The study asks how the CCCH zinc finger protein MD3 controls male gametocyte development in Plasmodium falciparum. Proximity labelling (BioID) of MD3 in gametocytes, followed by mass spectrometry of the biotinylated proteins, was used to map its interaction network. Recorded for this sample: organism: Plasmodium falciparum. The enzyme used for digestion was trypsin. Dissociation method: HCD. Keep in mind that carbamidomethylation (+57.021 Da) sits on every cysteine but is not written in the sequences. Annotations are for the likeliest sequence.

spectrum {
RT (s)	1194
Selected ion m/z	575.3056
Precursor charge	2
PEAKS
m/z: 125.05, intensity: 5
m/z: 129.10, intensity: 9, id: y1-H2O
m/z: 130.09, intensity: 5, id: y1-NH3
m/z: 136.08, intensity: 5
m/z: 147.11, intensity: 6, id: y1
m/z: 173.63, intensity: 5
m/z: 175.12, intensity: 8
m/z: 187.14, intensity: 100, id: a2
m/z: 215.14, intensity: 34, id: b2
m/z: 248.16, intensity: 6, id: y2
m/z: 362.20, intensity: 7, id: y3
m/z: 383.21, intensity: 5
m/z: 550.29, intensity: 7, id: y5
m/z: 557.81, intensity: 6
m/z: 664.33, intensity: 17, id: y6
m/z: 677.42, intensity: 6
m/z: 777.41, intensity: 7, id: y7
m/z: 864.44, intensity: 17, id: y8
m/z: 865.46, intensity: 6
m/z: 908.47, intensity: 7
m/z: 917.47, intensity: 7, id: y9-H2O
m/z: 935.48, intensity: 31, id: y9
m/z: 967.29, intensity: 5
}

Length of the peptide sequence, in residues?
11 residues in total.

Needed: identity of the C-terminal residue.
K (lysine).

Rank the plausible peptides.
TLASLNSTNTK, probable

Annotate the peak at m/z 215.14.
For m/z 215.14, the assignment is b2: the first 2 residues (TL), charge 1+.